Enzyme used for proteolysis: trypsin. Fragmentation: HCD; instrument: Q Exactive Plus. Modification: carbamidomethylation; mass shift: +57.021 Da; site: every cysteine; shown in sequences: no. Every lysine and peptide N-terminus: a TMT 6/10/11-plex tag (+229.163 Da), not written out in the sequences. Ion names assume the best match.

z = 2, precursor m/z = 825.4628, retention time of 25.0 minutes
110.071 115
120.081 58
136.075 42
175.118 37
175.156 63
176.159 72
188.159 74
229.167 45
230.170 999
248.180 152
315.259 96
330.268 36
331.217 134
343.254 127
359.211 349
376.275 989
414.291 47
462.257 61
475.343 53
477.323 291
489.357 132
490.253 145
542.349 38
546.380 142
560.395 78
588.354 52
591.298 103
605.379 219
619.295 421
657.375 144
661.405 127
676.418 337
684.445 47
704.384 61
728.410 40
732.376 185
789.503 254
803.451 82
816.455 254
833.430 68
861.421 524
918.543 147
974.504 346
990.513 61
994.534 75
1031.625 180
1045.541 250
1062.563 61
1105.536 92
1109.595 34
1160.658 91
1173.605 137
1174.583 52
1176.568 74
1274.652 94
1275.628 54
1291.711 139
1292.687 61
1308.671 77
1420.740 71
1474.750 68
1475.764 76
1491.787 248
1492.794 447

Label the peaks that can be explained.
y1 +K 376.275
y2 +T 477.323
y3 +Q 605.379
y4 +A 676.418
y5 +L 789.503
y6 +E 918.543
y7 +L 1031.625
y9 +ME 1291.711
b1 +E 359.211
b2 +M 490.253
b3 +E 619.295
b4 +L 732.376
b5 +E 861.421
b6 +L 974.504
b7 +A 1045.541
b8 +Q 1173.605
b9 +T 1274.652
y3-NH3 588.354
a1 331.217
a2 462.257
a3 591.298
a4 704.384
a5 833.430
p-H2O++ 816.455
tag ion 230.170

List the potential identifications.
1. EMELELAQTK 99%

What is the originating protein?
Rab GTPase-activating protein 1 (RABGAP1, F1P0U3), residues 1009 to 1018 (other genes whose proteins hold it: 1).

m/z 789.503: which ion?
Peak at m/z 789.503, assigned y5: the last 5 residues (LAQTK), charge 1+.

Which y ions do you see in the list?
y1, y2, y3, y4, y5, y6, y7 and y9.